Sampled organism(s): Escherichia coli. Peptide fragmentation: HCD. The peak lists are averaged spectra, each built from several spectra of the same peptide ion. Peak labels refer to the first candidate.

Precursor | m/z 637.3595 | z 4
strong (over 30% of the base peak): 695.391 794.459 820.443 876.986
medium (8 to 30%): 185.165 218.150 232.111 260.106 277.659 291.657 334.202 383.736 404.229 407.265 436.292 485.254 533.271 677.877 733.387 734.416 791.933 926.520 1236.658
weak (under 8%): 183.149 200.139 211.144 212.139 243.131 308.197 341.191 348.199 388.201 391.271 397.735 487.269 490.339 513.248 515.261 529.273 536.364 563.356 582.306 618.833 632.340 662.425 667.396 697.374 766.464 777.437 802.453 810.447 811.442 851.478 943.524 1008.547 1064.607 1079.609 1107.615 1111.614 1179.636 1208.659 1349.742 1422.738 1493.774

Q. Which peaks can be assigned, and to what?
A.
y2+: 218.150
y3+: 404.229
y4+: 533.271
y5+: 632.340
y6+: 733.387
y8+: 943.524
y10+: 1111.614
y12++: 677.877
y13++: 734.416
y14++: 791.933
y15++: 820.443
y16++: 876.986
y17++: 926.520
b2+: 260.106
b3+: 388.201
b4+: 485.254
b4++: 243.131
b5+: 582.306
b5++: 291.657
b6+: 695.391
b6++: 348.199
b7+: 794.459
b7++: 397.735
b15++: 802.453
y2-H2O+: 200.139
y4-H2O+: 515.261
y15-H2O++: 811.442
b7-NH3+: 777.437
a2+: 232.111
a6+: 667.396
a7+: 766.464
int PI-CO: 183.149
int PI: 211.144
int PPI: 308.197
int SRP: 341.191
int PPIV: 407.265
int KPPI: 436.292

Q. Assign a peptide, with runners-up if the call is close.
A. {"C[Carbamidomethyl]VKPPIVIGDISRPAPITVEWAK": "near certain, 99%"}

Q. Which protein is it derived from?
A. 5-methyltetrahydropteroyltriglutamate--homocysteine methyltransferase (metE, P25665), residues 516 to 538.

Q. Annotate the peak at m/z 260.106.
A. The ion b2+ accounts for m/z 260.106: the first 2 residues (CV), charge 1+.

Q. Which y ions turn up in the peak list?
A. y2, y3, y4, y5, y6, y8, y10, y12, y13, y14, y15, y16 and y17.